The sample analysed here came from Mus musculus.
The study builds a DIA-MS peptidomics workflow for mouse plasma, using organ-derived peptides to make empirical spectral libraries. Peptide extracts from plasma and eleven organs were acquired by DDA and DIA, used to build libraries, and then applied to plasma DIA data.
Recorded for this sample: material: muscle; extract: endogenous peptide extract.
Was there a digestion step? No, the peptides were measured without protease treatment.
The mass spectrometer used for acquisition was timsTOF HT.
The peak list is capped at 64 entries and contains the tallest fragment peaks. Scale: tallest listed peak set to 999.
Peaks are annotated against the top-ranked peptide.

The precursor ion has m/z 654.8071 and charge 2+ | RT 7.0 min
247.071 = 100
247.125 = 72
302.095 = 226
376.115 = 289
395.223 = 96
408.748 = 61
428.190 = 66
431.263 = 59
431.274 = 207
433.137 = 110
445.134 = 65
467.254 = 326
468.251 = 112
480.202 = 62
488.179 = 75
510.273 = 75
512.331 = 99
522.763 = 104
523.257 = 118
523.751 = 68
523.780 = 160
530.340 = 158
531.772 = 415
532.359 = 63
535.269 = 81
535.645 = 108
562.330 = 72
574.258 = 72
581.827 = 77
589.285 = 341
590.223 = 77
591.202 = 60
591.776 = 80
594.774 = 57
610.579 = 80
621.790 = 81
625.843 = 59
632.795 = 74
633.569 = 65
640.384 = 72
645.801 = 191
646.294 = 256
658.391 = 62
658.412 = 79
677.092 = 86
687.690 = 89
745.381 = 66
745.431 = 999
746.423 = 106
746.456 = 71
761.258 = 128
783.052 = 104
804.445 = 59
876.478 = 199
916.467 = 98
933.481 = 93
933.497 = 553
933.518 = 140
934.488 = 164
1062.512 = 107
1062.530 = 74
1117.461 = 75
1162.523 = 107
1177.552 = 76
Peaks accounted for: 745.431 = y6, 933.497 = y8, 531.772 = y9++, 589.285 = y10++, 467.254 = y8++, 376.115 = b3, 646.294 = parent-NH3++, 302.095 = int. DEG, 431.274 = y3, 876.478 = y7, 645.801 = parent-H2O++, 530.340 = y4, 761.258 = b7-H2O, 523.257 = y9-NH3++, 433.137 = b4, 1162.523 = b10, 522.763 = y9-H2O++, 247.071 = b2, 512.331 = y4-H2O, 916.467 = y8-NH3, 1177.552 = y10, 1062.530 = y9, 658.391 = y5
Proposed peptide: MDEGMSQVRKQ (prob. 99%)
Calculated monoisotopic mass: 1307.5962 Da; Error: +2.6 ppm; Bond coverage: 9 of 10; Order taken from the database: R9-K10